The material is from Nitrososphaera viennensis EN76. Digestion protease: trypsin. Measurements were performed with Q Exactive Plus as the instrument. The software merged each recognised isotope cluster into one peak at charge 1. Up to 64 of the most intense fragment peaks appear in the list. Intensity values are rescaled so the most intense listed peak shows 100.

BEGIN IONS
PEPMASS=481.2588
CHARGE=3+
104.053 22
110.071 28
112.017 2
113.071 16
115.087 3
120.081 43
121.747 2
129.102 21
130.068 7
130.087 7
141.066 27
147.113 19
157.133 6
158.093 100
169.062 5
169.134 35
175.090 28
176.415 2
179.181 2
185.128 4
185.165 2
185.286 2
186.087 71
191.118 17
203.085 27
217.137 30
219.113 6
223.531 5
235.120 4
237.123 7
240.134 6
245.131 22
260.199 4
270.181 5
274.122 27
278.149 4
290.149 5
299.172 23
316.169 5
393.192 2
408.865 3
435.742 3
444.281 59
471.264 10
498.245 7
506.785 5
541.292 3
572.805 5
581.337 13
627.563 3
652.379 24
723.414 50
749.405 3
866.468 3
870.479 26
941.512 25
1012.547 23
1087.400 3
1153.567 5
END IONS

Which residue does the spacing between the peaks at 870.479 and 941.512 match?
The gap amounts to 71.033; the matching residue is alanine (A) at residue mass 71.037.

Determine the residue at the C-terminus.
Lysine, written K.

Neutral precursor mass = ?
(m/z − 1.00728) × 3 = 1440.755 Da.

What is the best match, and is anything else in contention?
NAIMAAFAAHPSLK - 99%

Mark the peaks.
104.05: immonium M
110.07: immonium H
120.08: immonium F
129.10: y1-H2O
130.09: y1-NH3
147.11: y1
157.13: int AI-CO
158.09: a2
169.06: b2-NH3
175.09: int MA-CO
185.13: int AI
186.09: b2
191.12: int AF-CO
203.09: int MA
217.14: int IM-CO
219.11: int AF
235.12: int HP
245.13: int IM
260.20: y2
274.12: int MAA
290.15: int AAF
299.17: b3
316.17: int AIM
435.74: y8++
444.28: y4
471.26: y9++
506.79: y10++
581.34: y5
652.38: y6
723.41: y7
870.48: y8
941.51: y9
1012.55: y10

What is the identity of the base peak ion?
m/z 158.093 is due to a2, that is, the first 2 residues (NA), charge 1+, minus CO.